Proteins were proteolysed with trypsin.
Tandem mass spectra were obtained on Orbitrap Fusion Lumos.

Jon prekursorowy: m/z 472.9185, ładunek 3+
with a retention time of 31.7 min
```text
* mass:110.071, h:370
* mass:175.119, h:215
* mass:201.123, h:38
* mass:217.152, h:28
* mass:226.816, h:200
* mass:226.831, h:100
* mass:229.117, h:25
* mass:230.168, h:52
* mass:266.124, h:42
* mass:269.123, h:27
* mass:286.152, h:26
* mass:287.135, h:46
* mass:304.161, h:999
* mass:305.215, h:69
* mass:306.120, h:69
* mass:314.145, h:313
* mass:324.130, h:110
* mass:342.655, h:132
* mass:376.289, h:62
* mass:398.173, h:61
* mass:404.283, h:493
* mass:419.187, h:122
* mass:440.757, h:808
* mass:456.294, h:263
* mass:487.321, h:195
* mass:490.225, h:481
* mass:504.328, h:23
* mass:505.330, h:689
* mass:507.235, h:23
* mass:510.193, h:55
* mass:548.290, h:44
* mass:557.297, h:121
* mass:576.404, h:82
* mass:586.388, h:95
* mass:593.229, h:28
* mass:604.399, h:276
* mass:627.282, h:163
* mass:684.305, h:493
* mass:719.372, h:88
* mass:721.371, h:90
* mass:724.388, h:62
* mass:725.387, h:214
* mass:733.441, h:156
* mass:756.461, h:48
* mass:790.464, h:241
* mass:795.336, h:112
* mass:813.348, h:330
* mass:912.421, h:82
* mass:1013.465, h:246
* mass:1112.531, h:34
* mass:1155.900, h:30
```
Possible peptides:
  (tmtpro)-VTVEGHADER [high]
PTMs: a TMTpro tag on the N-terminus; Formula: C53[13C]7H98N16[15N]2O21; Calculated mass: 1415.7329 Da; Backbone bonds with an ion: 9 of 9; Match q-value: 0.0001; Neutral mass: 1415.734 Da; Order not fixed by the main ion series: none
Fragment matches: y1 at 175.119, y2 at 304.161, y3 at 419.187, y4 at 490.225, y5 at 627.282, y5^2+ at 314.145, y6 at 684.305, y6^2+ at 342.655, y7 at 813.348, y8 at 912.421, y9 at 1013.465, y9^2+ at 507.235, b1 at 404.283, b2 at 505.330, b3 at 604.399, b4 at 733.441, b5 at 790.464, b8^2+ at 557.297, y2-H2O at 286.152, y2-NH3 at 287.135, y7-H2O at 795.336, y7-H2O^2+ at 398.173, b2-H2O at 487.321, b3-H2O at 586.388, b8-H2O^2+ at 548.290, a1 at 376.289, a3 at 576.404, int TV at 201.123, int VE at 229.117, int GHA at 266.124, int EGH-H2O at 306.120, int EGH at 324.130, H immonium at 110.071, intact tag at 305.215